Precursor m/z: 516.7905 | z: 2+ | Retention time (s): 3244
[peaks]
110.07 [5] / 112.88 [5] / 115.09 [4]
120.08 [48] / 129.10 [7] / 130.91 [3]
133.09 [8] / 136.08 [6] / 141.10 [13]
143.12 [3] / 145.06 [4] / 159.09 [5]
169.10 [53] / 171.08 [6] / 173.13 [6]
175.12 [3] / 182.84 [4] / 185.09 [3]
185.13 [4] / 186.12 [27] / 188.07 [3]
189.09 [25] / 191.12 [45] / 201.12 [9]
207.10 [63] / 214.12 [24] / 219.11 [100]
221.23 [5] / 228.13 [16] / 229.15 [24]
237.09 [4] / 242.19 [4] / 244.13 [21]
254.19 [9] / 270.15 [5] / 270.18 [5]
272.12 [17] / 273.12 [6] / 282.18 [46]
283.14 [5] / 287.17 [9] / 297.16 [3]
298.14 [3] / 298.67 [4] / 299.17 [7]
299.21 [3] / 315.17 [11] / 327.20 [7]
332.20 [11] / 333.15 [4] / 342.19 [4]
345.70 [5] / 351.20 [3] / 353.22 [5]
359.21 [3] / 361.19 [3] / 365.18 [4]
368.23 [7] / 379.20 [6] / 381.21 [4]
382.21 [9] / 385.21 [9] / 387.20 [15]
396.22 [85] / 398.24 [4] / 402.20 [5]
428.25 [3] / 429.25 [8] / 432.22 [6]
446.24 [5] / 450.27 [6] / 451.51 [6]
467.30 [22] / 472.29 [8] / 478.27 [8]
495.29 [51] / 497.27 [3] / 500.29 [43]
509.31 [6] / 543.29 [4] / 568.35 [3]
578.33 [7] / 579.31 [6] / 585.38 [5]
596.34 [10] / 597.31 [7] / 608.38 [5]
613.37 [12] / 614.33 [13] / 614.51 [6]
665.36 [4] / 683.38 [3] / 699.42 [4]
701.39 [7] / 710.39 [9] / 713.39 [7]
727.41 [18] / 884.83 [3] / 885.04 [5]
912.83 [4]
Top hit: FAIPAINVTS, 99%
Monoisotopic mass: 1031.5651 Da | Bond coverage: 7 of 9 | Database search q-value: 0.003 | Protein match: Fructose-bisphosphate aldolase (FBA1, P14540) | Location: 31-40 | Species: Saccharomyces cerevisiae | Stretches of unproven order: F1-A2, T9-S10
Matched peaks: 207.10 -> y2, 701.39 -> y7, 219.11 -> b2, 332.20 -> b3, 429.25 -> b4, 500.29 -> b5, 613.37 -> b6, 727.41 -> b7, 189.09 -> y2-H2O, 402.20 -> y4-H2O, 683.38 -> y7-H2O, 710.39 -> b7-NH3, 191.12 -> a2, 472.29 -> a5, 585.38 -> a6, 699.42 -> a7, 282.18 -> AIP internal, 297.16 -> NVT-H2O internal, 299.17 -> AIN internal, 315.17 -> NVT internal, 327.20 -> INV internal, 353.22 -> AIPA internal, 396.22 -> PAIN internal, 398.24 -> AINV internal, 428.25 -> INVT internal, 495.29 -> PAINV internal, 596.34 -> PAINVT internal, 120.08 -> immonium F

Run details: In terms of species, the sample is from Saccharomyces cerevisiae. The digest was prepared with trypsin. Spectra from Q Exactive HF, fragmentation method HCD.